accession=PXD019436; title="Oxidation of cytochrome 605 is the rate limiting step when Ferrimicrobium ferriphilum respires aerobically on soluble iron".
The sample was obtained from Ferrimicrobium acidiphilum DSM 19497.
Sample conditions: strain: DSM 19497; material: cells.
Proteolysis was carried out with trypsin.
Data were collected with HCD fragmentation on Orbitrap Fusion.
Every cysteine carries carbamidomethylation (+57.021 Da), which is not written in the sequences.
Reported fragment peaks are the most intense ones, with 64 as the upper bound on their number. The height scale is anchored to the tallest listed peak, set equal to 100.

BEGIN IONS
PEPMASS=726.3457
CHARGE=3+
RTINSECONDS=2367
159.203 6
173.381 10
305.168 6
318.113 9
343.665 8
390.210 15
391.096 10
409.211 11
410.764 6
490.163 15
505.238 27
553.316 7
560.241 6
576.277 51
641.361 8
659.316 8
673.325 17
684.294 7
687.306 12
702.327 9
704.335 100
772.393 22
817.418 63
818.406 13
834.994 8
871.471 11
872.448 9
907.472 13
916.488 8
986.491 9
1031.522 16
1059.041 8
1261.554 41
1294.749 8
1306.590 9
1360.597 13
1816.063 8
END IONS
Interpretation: MGEIELVVDCDVIQADGGTR, probability 99%
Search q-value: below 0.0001
Identified fragments: 318.113: b3 | 343.665: y7-H2O(2+) | 390.210: y4 | 391.096: internal DCD | 409.211: y8(2+) | 490.163: internal VDCD | 505.238: y5 | 560.241: b5 | 576.277: y6 | 673.325: b6 | 687.306: y7-NH3 | 704.335: y7 | 772.393: b7 | 817.418: y8 | 871.471: b8 | 916.488: y9 | 986.491: b9 | 1031.522: y10 | 1261.554: b11 | 1306.590: y12